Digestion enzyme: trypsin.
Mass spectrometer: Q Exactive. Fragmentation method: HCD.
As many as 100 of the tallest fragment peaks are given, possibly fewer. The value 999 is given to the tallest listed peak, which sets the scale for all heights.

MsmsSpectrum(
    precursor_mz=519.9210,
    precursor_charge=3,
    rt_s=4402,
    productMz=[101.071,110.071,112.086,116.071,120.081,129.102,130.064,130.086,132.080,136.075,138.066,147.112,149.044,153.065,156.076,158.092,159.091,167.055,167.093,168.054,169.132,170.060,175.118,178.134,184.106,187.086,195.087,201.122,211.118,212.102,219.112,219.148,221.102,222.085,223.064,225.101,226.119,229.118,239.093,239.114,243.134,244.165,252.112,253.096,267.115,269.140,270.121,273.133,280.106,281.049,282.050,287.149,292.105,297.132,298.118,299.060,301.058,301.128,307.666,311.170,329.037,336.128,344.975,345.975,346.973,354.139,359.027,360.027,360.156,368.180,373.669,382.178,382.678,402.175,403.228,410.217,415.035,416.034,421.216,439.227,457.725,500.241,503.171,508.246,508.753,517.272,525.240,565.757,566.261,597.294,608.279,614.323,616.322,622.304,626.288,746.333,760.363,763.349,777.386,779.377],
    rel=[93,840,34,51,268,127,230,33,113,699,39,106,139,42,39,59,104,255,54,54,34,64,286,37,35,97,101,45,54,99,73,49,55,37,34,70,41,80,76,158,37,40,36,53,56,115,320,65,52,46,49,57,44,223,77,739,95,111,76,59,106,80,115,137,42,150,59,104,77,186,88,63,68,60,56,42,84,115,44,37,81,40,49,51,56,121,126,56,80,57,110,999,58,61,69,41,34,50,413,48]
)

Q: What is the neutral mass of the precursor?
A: The value is 1556.741 Da, the product of (m/z − 1.00728) and 3.

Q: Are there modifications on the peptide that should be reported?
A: No, there is none to report.

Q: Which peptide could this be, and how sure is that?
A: QWLDTHYPNVER
Probability correct: 0.99
Could also be: n/a

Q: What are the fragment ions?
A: y1 (175.12), y3 (403.23), y4 (517.27), y5 (614.32), y5^2+ (307.67), y6 (777.39), y7^2+ (457.73), y8^2+ (508.25), y9^2+ (565.76), y10^2+ (622.30), y1-NH3 (158.09), y4-NH3 (500.24), y5-NH3 (597.29), y6-NH3 (760.36), b2-H2O (297.13), b2-NH3 (298.12), b3-H2O (410.22), b4-H2O (525.24), b5-H2O (626.29), b6-H2O (763.35), b6-H2O^2+ (382.18), a1 (101.07), a2 (287.15), precursor^2+ (779.38), PN-CO internal (184.11), LD-CO internal (201.12), TH-CO internal (211.12), PN internal (212.10), TH-H2O internal (221.10), LD internal (229.12), TH internal (239.11), HY-CO internal (273.13), HY internal (301.13), PNV internal (311.17), DTH-H2O internal (336.13), DTH internal (354.14), THY internal (402.18), immonium H (110.07), immonium R-NH3 (112.09), immonium Y (136.08), immonium W (159.09)

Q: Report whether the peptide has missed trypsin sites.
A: Count: 0.

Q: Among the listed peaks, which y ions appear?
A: y1, y3, y4, y5, y6, y7, y8, y9 and y10.

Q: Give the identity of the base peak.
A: The ion y5 accounts for m/z 614.323: the last 5 residues (PNVER), charge 1+.